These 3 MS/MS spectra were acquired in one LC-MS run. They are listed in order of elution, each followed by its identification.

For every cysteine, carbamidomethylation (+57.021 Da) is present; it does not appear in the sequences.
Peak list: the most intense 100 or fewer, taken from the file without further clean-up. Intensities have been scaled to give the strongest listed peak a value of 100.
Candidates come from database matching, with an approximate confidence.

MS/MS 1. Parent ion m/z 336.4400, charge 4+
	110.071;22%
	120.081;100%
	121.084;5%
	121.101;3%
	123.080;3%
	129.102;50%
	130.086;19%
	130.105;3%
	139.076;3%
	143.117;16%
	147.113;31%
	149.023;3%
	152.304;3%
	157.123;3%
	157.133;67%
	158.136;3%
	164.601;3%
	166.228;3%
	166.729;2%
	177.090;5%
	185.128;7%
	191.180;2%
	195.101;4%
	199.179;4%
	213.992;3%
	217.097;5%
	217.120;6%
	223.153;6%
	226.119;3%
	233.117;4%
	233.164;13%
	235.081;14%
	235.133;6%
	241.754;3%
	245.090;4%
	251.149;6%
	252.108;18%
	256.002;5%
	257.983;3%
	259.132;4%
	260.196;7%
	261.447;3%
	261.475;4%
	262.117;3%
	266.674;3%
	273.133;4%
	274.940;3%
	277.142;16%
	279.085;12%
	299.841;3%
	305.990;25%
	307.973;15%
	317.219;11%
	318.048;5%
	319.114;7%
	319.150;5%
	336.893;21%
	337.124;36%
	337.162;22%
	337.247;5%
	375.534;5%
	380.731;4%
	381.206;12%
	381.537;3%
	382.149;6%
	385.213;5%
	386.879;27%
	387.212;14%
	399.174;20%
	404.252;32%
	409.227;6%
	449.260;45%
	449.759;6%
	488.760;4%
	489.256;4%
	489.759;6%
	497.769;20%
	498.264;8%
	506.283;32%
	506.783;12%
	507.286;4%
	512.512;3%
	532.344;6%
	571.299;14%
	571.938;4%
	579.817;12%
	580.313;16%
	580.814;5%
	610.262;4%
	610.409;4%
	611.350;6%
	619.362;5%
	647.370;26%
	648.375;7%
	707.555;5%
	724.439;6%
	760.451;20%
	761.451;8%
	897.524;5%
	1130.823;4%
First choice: ALFNHIDKSGLK
Confidence: good
Other possibilities: none
Modifications: none
Calculated mass: 1341.7405 Da
Intensity explained: 61%
Bonds covered: 10 of 11
Labelled peaks: immonium H at 110.071, immonium F at 120.081, immonium F isotope at 121.084, y1-H2O+ at 129.102, y1-NH3+ at 130.086, y1-H2O+ isotope at 130.105, y1+ at 147.113, a2+ at 157.133, a2+ isotope at 158.136, b2+ at 185.128, internal-HI-CO at 223.153, internal-HI at 251.149, internal-NH at 252.108, y2+ at 260.196, internal-FN at 262.117, y5++ at 266.674, y8+++ at 299.841, y3+ at 317.219, y7++ at 380.731, y10+++ at 386.879, y10+++ isotope at 387.212, internal-FNH at 399.174, y4+ at 404.252, y8++ at 449.260, y8++ isotope at 449.759, y9-NH3++ at 497.769, y9++ at 506.283, y9++ isotope at 506.783, y9++ 2nd isotope at 507.286, y5+ at 532.344, y10-NH3++ at 571.299, y10++ at 579.817, y6+ at 647.370, y6+ isotope at 648.375, y7+ at 760.451, y7+ isotope at 761.451

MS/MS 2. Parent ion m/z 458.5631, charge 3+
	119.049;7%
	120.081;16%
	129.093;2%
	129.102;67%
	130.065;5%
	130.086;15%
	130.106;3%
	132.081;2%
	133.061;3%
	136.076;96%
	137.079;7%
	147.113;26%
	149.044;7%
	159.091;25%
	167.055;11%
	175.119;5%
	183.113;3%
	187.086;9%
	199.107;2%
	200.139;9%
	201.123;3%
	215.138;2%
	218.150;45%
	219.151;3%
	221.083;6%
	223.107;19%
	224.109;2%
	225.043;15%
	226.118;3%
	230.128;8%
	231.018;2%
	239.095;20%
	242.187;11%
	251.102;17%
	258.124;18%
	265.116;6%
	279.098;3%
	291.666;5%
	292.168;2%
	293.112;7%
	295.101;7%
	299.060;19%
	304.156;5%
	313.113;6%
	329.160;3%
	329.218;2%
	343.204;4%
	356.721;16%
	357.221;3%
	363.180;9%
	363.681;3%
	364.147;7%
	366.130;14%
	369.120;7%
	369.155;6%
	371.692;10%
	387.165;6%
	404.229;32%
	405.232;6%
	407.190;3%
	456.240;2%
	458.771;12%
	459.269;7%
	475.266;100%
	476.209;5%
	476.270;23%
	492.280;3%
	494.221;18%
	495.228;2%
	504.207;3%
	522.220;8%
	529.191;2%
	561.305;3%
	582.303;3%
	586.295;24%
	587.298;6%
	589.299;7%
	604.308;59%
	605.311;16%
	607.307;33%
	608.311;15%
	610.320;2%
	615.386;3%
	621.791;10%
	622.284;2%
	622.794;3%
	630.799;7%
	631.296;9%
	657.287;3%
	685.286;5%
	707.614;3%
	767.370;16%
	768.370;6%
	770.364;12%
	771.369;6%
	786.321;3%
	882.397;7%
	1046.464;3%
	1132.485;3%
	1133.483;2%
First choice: IKSYDYEAWAK
Confidence: firm
Other possibilities: none
Modifications: none
Calculated mass: 1372.6663 Da
Intensity explained: 75%
Bonds covered: 10 of 10
Labelled peaks: y1-H2O+ at 129.102, y1-NH3+ at 130.086, y1-H2O+ isotope at 130.106, immonium Y at 136.076, immonium Y isotope at 137.079, y1+ at 147.113, immonium W at 159.091, y2-H2O+ at 200.139, y2-NH3+ at 201.123, y2+ at 218.150, y2+ isotope at 219.151, internal-SY-CO at 223.107, internal-SY-CO isotope at 224.109, internal-AW-CO at 230.128, b2+ at 242.187, internal-SY at 251.102, internal-AW at 258.124, internal-YE-CO at 265.116, internal-YD at 279.098, internal-YE at 293.112, b5++ at 304.156, internal-AWA at 329.160, b3+ at 329.218, internal-YEA at 364.147, internal-SYD at 366.130, internal-EAW-H2O at 369.155, internal-EAW at 387.165, y3+ at 404.229, y3+ isotope at 405.232, y4+ at 475.266, y4+ isotope at 476.270, b4+ at 492.280, internal-KSYD at 494.221, internal-KSYD isotope at 495.228, internal-SYDY at 529.191, y5-H2O+ at 586.295, y5-H2O+ isotope at 587.298, b5-H2O+ at 589.299, y5+ at 604.308, y5+ isotope at 605.311, b5+ at 607.307, b5+ isotope at 608.311, y10-H2O++ at 621.791, y10-NH3++ at 622.284, y10++ at 630.799, y10++ isotope at 631.296, y6+ at 767.370, y6+ isotope at 768.370, b6+ at 770.364, b6+ isotope at 771.369, y7+ at 882.397, y9+ at 1132.485, y9+ isotope at 1133.483

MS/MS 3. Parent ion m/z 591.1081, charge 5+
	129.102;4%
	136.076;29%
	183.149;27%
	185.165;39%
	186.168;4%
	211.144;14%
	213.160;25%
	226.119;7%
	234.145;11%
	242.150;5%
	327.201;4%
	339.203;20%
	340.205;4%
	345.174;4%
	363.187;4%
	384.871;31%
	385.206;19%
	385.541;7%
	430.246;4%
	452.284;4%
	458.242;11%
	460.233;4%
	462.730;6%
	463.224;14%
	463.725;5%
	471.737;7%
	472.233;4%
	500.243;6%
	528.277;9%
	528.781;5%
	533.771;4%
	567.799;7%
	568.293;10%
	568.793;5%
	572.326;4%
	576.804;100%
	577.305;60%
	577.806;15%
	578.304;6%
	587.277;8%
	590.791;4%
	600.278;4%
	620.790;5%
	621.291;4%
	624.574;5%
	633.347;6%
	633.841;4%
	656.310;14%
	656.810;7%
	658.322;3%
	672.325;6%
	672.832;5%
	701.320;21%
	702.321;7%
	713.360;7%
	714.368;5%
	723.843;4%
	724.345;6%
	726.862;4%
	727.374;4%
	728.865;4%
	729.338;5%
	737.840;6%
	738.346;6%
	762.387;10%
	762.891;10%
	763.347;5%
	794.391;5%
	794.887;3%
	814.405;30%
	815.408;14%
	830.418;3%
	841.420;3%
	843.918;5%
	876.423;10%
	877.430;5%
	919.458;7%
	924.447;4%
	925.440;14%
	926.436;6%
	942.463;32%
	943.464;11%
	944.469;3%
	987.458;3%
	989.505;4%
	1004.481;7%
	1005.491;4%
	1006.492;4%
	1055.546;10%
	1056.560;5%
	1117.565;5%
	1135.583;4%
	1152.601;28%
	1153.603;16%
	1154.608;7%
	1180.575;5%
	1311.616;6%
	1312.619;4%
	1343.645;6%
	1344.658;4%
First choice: LVMGGPQQLYHLDAYIPLQINSHESK
Confidence: firm
Other possibilities: none
Modifications: none
Calculated mass: 2950.5011 Da
Intensity explained: 78%
Bonds covered: 14 of 25
Labelled peaks: y1-H2O+ at 129.102, immonium Y at 136.076, internal-IP-CO at 183.149, a2+ at 185.165, a2+ isotope at 186.168, internal-IP at 211.144, b2+ at 213.160, internal-PQ at 226.119, y2+ at 234.145, internal-QL at 242.150, internal-PLQ at 339.203, internal-PLQ isotope at 340.205, y3-H2O+ at 345.174, y3+ at 363.187, y10+++ at 384.871, y10+++ isotope at 385.206, y10+++ 2nd isotope at 385.541, a5+ at 430.246, internal-IPLQ at 452.284, b5+ at 458.242, y8-H2O++ at 462.730, y8-NH3++ at 463.224, y8-NH3++ isotope at 463.725, y8++ at 471.737, y4+ at 500.243, y9++ at 528.277, y9++ isotope at 528.781, y10-H2O++ at 567.799, y10-NH3++ at 568.293, y10-NH3++ isotope at 568.793, y10++ at 576.804, y10++ isotope at 577.305, y10++ 2nd isotope at 577.806, y10++ 3rd isotope at 578.304, y5+ at 587.277, y11++ at 633.347, y6+ at 701.320, y6+ isotope at 702.321, b13++ at 726.862, b14++ at 762.387, b14++ isotope at 762.891, b8-NH3+ at 794.391, y7+ at 814.405, y7+ isotope at 815.408, b15++ at 843.918, y8-H2O+ at 924.447, y8-NH3+ at 925.440, y8-NH3+ isotope at 926.436, y8+ at 942.463, y8+ isotope at 943.464, y8+ 2nd isotope at 944.469, y9+ at 1055.546, y10-NH3+ at 1135.583, y10+ at 1152.601, y10+ isotope at 1153.603, y10+ 2nd isotope at 1154.608

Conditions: Species sampled: Homo sapiens. enzyme=trypsin. MS/MS fragmentation: HCD.